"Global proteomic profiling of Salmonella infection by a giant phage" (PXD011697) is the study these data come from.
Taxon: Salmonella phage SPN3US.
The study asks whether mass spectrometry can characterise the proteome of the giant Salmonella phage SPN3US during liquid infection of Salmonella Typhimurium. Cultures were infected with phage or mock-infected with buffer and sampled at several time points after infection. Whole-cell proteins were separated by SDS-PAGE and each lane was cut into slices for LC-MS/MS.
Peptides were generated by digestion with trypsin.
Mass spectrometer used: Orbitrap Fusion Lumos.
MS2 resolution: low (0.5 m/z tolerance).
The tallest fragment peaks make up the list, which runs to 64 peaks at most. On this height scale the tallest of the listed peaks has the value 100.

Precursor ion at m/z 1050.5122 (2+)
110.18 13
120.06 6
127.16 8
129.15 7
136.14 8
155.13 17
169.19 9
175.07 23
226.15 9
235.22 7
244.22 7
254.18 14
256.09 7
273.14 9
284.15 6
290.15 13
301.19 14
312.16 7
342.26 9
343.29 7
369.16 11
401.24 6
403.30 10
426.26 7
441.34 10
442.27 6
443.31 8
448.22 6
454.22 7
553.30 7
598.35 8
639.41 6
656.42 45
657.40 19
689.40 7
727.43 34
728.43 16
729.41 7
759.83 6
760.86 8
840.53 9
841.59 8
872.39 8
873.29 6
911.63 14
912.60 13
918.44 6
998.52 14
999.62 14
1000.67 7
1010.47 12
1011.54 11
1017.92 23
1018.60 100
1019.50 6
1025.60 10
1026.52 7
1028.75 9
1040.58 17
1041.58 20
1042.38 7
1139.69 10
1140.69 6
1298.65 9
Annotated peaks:
- y1, 175.07
- y2, 290.15
- y3, 403.30
- y6, 656.42
- y7, 727.43
- y8, 840.53
- y9, 911.63
- y10, 1040.58
- y11, 1139.69
- b2, 155.13
- b3, 254.18
- b4, 369.16
- y2-NH3, 273.14
- b9-H2O, 872.39
- a2, 127.16
- a3, 226.15
- prec-H2O^2+, 1041.58
- imm. F, 120.06
- y6 M+1, 657.40
- y7 M+1, 728.43
- y11 M+1, 1140.69
Likeliest peptide: GPVDN(+0.98)DGFSAVEAIAPGVIDR
P(correct): 85%
Modified residues: deamidation on N5; Molecular formula: C91H142N24O33; Calculated mass: 2099.0171 Da; Precursor error: -3.5 ppm; Bond coverage: 12 of 20; Measured neutral mass: 2099.010 Da